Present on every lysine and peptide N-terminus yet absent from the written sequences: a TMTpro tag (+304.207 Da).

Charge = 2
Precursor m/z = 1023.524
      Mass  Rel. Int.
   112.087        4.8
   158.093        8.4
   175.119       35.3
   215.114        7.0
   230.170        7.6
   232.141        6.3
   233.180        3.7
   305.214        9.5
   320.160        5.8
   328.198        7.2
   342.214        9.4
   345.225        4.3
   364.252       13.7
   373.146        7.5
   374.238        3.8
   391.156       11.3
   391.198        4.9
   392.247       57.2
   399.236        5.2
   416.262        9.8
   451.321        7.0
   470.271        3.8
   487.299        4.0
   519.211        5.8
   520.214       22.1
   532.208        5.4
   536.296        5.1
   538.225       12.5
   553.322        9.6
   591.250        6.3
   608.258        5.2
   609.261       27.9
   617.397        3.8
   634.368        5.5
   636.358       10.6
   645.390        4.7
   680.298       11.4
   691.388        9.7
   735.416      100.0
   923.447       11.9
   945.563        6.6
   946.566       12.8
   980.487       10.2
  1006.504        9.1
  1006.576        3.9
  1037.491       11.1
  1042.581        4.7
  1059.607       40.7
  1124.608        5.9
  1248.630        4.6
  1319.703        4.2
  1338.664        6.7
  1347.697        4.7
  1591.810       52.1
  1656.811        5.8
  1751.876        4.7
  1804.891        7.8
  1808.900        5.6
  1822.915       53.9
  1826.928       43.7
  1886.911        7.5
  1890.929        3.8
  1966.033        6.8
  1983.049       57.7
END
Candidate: SPGVM(+31.99)DNPLVM(+15.99)HQLR (0.75); SPGVM(+31.99)DNP(+15.99)LVMHQLR (0.10)
Source protein: Myosin-7 (MYH7, P12883)
Location: 680-694
Organism: Homo sapiens
Precursor neutral mass: 2045.033 Da
Fragment matches (first sequence):
  112.09 imm R-NH3
  158.09 y1-NH3
  175.12 y1
  305.21 tag ion
  364.25 a1
  392.25 b1
  399.24 y3-NH3
  416.26 y3
  536.30 y4-NH3
  553.32 y4
  617.40 a4
  636.36 y5-CH4SO
  645.39 b4
  923.45 b6
  945.56 y8-CH4SO
  1037.49 b7
  1059.61 y9-CH4SO

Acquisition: Organism: Homo sapiens. Protein cleavage by trypsin. Data were collected on Q Exactive HF-X. These are deconvoluted peaks, so an ion of higher charge, the precursor included, can appear at its 1+ m/z.